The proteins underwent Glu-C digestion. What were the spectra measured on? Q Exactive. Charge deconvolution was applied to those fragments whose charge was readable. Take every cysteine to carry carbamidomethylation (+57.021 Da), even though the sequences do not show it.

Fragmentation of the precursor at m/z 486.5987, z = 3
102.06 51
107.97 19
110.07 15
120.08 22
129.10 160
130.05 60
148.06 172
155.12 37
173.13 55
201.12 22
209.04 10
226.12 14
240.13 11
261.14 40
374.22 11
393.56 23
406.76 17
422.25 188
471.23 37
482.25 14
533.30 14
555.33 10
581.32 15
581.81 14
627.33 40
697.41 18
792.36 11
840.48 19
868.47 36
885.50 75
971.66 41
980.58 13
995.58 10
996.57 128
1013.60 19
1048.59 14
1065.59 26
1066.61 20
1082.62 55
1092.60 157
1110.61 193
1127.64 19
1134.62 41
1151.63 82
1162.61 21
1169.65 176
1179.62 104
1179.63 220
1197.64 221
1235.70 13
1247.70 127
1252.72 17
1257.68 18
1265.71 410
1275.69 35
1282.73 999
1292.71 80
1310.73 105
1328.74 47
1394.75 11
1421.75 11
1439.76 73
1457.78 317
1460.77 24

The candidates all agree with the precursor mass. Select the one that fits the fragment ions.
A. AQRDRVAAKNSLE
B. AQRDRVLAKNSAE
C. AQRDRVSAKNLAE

A fits best. Series b and y, matched ions: 9 for A, 4 for B and 4 for C.

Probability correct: 0.99
Fragment matches: 1282.73 a12+; 1457.78 precursor+; 1197.64 b11+; 1179.63 b11-H2O+; 1110.61 b10+; 1169.65 a11+; 148.06 y1+; 1092.60 b10-H2O+; 996.57 b9+; 1310.73 b12+; 1292.71 b12-H2O+; 130.05 y1-H2O+; 1082.62 a10+; 102.06 immonium E; 261.14 y2+; 627.33 b5+; 471.23 b4+; 868.47 b8+; 840.48 a8+